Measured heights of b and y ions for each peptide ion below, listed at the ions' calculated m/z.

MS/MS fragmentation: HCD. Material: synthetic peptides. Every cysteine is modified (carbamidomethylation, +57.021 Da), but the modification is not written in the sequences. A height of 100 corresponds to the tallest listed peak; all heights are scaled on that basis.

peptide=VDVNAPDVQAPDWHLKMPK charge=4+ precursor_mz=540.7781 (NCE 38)
147.113 = 26 y(1),
215.103 = 33 b(2),
244.166 = 100 y(2),
314.171 = 13 b(3),
375.206 = 20 y(3),
377.226 = 7 y(6)^2+,
384.539 = 7 y(9)^3+,
428.214 = 11 b(4),
470.265 = 16 y(7)^2+,
499.251 = 44 b(5),
503.301 = 13 y(4),
527.779 = 9 y(8)^2+,
576.305 = 42 y(9)^2+,
596.304 = 2 b(6),
611.824 = 17 y(10)^2+,
616.385 = 15 y(5),
711.331 = 13 b(7),
753.444 = 17 y(6),
810.399 = 3 b(8),
939.523 = 10 y(7),
1054.550 = 7 y(8),
1151.603 = 14 y(9),
1222.640 = 3 y(10)

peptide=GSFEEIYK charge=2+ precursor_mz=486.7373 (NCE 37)
145.061 = 20 b(2),
147.113 = 44 y(1),
292.129 = 1 b(3),
310.176 = 100 y(2),
414.711 = 2 y(6)^2+,
421.172 = 1 b(4),
423.260 = 21 y(3),
550.214 = 1 b(5),
552.303 = 25 y(4),
681.345 = 34 y(5),
828.414 = 11 y(6),
915.446 = 1 y(7)

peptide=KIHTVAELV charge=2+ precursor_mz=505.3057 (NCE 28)
118.086 = 26 y(1),
231.170 = 36 y(2),
242.186 = 2 b(2),
325.703 = 4 b(6)^2+,
360.213 = 2 y(3),
379.245 = 9 b(3),
390.224 = 47 b(7)^2+,
431.250 = 3 y(4),
446.766 = 100 b(8)^2+,
480.293 = 2 b(4),
530.318 = 1 y(5),
579.361 = 9 b(5),
631.366 = 1 y(6),
650.398 = 8 b(6),
768.425 = 3 y(7),
779.441 = 72 b(7),
881.509 = 1 y(8),
892.525 = 37 b(8)

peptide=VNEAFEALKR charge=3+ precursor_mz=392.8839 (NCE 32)
175.119 = 51 y(1),
214.119 = 17 b(2),
244.171 = 9 y(4)^2+,
303.214 = 25 y(2),
308.692 = 10 y(5)^2+,
343.161 = 3 b(3),
382.227 = 43 y(6)^2+,
414.198 = 1 b(4),
416.298 = 31 y(3),
417.745 = 22 y(7)^2+,
482.267 = 7 y(8)^2+,
487.335 = 100 y(4),
501.766 = 1 b(9)^2+,
539.288 = 5 y(9)^2+,
616.378 = 88 y(5),
763.446 = 69 y(6),
834.483 = 45 y(7),
963.526 = 3 y(8)

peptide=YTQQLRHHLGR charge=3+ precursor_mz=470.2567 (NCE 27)
175.119 = 1 y(1),
232.140 = 2 y(2),
241.645 = 11 y(4)^2+,
265.118 = 10 b(2),
310.175 = 2 y(5)^2+,
345.224 = 6 y(3),
388.225 = 7 y(6)^2+,
393.177 = 1 b(3),
395.714 = 1 b(6)^2+,
444.767 = 11 y(7)^2+,
482.283 = 5 y(4),
508.797 = 27 y(8)^2+,
521.235 = 1 b(4),
532.773 = 3 b(8)^2+,
572.826 = 100 y(9)^2+,
589.315 = 1 b(9)^2+,
617.826 = 1 b(10)^2+,
619.342 = 3 y(5),
623.350 = 95 y(10)^2+,
634.320 = 1 b(5),
790.421 = 2 b(6),
927.480 = 4 b(7)

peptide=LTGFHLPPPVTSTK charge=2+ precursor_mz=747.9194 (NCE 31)
147.113 = 10 y(1),
215.139 = 3 b(2),
335.193 = 3 y(3),
432.242 = 2 b(8)^2+,
436.240 = 3 y(4),
480.769 = 2 b(9)^2+,
556.288 = 26 b(5),
632.361 = 8 y(6),
669.372 = 32 b(6),
729.414 = 16 y(7),
766.425 = 2 b(7),
826.467 = 100 y(8),
939.551 = 9 y(9)

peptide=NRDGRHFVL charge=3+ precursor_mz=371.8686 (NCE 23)
132.102 = 18 y(1),
231.170 = 3 y(2),
271.151 = 1 b(2),
300.154 = 1 b(5)^2+,
364.714 = 6 y(6)^2+,
368.684 = 41 b(6)^2+,
386.178 = 15 b(3),
442.218 = 100 b(7)^2+,
491.752 = 62 b(8)^2+,
500.278 = 1 y(8)^2+,
599.301 = 2 b(5)

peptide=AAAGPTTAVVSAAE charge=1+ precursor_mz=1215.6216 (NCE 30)
143.081 = 2 b(2),
148.060 = 1 y(1),
214.119 = 2 b(3),
219.098 = 4 y(2),
271.140 = 9 b(4),
290.135 = 2 y(3),
368.193 = 18 b(5),
377.167 = 5 y(4),
469.241 = 17 b(6),
476.235 = 4 y(5),
570.288 = 63 b(7),
575.304 = 3 y(6),
641.325 = 97 b(8),
646.341 = 2 y(7),
740.394 = 100 b(9),
747.388 = 1 y(8),
839.462 = 37 b(10),
926.494 = 14 b(11),
945.489 = 3 y(10),
997.531 = 10 b(12),
1002.510 = 3 y(11),
1068.568 = 5 b(13)